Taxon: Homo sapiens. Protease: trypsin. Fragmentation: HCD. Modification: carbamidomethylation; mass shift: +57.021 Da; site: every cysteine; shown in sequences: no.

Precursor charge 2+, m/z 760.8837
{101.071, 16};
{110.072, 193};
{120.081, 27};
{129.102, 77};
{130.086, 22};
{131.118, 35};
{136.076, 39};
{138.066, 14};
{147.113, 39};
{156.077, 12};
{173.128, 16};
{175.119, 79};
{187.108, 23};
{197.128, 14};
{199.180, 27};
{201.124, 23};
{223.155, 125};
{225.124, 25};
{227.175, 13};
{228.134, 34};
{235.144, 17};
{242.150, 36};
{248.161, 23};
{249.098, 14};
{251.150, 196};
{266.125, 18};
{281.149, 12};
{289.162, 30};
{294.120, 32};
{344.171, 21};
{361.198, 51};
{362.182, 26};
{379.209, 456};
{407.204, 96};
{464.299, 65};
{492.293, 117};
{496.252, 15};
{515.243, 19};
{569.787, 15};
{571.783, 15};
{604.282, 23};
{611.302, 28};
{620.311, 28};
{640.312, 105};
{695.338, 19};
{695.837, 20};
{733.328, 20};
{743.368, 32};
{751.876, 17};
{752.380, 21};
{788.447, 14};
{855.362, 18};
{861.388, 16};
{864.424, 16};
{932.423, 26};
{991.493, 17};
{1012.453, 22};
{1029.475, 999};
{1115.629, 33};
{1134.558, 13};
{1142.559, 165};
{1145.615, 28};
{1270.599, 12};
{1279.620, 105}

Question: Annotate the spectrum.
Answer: y1 +R 175.119 | y4 +QWD 604.282 | y5 +E 733.328 | y6 +Q 861.388 | y7 +A 932.423 | y8 +P 1029.475 | y8^2+ 515.243 | y9 +L 1142.559 | y9^2+ 571.783 | y10 +H 1279.620 | y10^2+ 640.312 | b2 +LQ 242.150 | b3 +H 379.209 | b4 +L 492.293 | b7 +PAQ 788.447 | y8-17 1012.453 | y11-18^2+ 695.338 | b2-17 225.124 | b3-18 361.198 | b3-17 362.182 | a4 464.299 | prec-18^2+ 751.876 | internal-HL-28 223.155 | internal-HL 251.150 | internal-QH 266.125 | imm. Q 101.071 | imm. H 110.072 | y11-18^2+ isotope 695.837 | prec-18^2+ isotope 752.380

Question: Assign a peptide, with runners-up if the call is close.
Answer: LQHLPAQEQWDR
Reliability: 99%

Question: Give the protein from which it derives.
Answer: Pleckstrin homology domain-containing family N member 1 (PLEKHN1, Q494U1), residues 230 to 241.

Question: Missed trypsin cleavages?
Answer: There are none.

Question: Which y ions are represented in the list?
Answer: y1, y4, y5, y6, y7, y8, y9 and y10.

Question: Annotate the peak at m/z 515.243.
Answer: At m/z 515.243: y8^2+, corresponding to the last 8 residues (PAQEQWDR), charge 2+.